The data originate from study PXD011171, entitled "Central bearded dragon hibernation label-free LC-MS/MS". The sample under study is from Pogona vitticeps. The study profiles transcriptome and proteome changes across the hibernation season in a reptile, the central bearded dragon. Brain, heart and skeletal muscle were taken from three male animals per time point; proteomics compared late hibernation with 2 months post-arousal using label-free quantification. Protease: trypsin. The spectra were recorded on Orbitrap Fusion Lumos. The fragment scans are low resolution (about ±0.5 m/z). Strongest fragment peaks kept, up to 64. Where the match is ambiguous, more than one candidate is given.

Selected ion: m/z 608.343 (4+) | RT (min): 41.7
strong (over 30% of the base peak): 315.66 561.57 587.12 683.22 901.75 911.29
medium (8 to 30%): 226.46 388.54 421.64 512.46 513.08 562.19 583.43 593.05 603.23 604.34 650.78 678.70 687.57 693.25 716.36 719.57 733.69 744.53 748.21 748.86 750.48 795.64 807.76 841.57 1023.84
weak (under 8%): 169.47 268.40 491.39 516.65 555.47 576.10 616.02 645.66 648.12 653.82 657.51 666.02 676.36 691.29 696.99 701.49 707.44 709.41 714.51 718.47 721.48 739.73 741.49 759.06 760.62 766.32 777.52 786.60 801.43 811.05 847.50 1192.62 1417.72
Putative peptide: TSPVPKPSRPPTSVSAPDLKNVR - 0.99
Chemical formula: C106H180N32O33
Explained intensity: 32%
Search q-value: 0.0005
From protein: Microtubule-associated protein (LOC110082539, A0ABM5GME4)
Location: 2277-2299
Residues whose order the peaks leave open: T1-S2, P3-V4, S8-V14, S15-A16, L19-R23
Assignments: y5++ = 315.66 | y7++ = 421.64 | y18+++ = 650.78 | b7+ = 707.44 | b14++ = 716.36 | y6+ = 744.53 | y21+++ = 748.21 | b16-H2O++ = 786.60 | b16++ = 795.64 | y7+ = 841.57 | b18++ = 901.75 | y17++ = 911.29 | y19++ = 1023.84